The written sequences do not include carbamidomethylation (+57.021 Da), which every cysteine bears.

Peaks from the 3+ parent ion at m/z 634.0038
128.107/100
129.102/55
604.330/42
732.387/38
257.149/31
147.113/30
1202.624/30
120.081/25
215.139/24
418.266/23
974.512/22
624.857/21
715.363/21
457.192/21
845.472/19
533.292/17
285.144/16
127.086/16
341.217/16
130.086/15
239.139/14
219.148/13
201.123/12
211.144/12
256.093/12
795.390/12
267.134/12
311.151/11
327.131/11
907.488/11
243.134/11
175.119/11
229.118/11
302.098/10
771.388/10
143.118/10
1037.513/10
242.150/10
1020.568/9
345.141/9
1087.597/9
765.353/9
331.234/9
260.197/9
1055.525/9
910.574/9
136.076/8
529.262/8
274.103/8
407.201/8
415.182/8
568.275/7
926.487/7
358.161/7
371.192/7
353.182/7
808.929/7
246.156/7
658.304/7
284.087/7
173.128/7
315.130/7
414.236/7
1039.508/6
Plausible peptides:
  (ac)-LEGDLKDLELQADSAIK (99%)
Elemental formula: C82H138N20O31
Monoisotopic mass: 1898.9837 Da
Explained intensity: 73%
Bond coverage: 13 of 16
Taxon: Homo sapiens
Measured neutral mass: 1898.990 Da
Stretches of unproven order: L1-E2, G3-D4, L5-K6
Ion assignments: y1 147.113; y2 260.197; y3 331.234; y4 418.266; y5 533.292; y6 604.330; y7 732.387; y8 845.472; y9 974.512; y10 1087.597; y11 1202.624; b2 285.144; b4 457.192; b7++ 407.201; b8 926.487; b9 1055.525; y1-H2O 129.102; y1-NH3 130.086; y4-NH3++ 201.123; y7-NH3 715.363; y8-H2O++ 414.236; b2-H2O 267.134; b7-H2O 795.390; b9-H2O 1037.513; a1 128.107; a2 257.149; internal LE-CO 215.139; internal DL 229.118; internal LQ 242.150; internal LE 243.134; internal ADS-H2O 256.093; internal ADS 274.103; internal EGD-H2O 284.087; internal EGD 302.098; internal QAD 315.130; internal ADSA 345.141; internal ELQ-H2O 353.182; internal DLE 358.161; internal ELQ 371.192; internal EGDL 415.182

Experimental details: The sample was taken from Homo sapiens. Sample conditions: clinical group: histologically normal; time: adult; material: urinary bladder; extract: SDS-PAGE gel protein fractionation; method: gel fractionation, LTQ Orbitrap Elite; fraction: 09. Enzyme used for proteolysis: trypsin. Fragmented using HCD.